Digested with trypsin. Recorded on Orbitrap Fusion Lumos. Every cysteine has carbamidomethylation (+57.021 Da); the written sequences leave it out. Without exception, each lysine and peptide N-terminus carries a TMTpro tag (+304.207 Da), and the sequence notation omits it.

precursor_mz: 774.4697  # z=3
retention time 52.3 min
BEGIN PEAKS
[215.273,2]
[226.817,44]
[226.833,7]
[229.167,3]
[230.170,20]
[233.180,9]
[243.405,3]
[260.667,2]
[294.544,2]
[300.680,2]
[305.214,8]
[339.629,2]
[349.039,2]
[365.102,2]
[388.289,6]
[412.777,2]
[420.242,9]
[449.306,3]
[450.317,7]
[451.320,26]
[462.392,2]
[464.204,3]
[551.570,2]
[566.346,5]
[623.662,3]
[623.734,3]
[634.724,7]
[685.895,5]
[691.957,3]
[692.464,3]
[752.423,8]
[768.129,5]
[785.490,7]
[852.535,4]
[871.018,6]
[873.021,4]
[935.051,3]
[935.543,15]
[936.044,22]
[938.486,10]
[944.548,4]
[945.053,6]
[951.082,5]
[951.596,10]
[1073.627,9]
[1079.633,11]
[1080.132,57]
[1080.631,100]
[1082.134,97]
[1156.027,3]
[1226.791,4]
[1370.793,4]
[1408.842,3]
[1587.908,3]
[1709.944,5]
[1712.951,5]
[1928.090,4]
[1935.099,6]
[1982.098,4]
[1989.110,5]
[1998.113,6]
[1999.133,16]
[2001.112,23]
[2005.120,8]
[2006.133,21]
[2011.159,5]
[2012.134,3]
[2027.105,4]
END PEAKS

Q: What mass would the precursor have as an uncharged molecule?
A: Mass (neutral) 2320.387 Da, computed as (m/z − 1.00728) × 3.

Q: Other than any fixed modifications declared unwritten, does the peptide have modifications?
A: No.

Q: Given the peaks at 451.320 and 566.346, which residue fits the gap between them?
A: Between the peaks lies a gap of 115.026, matching aspartate (D), for which the residue mass is 115.027.

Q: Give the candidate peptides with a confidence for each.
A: DKVKGEWDK
Confidence: 99%

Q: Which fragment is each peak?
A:
whole tag	305.214
b1+	420.242
y1+	451.320
y2+	566.346
y8+++	634.724
y6++	685.895
b4++	692.464
y3+	752.423
b6++	785.490
b2+	852.535
b8++	936.044
y5+	938.486
b3+	951.596
y6+	1370.793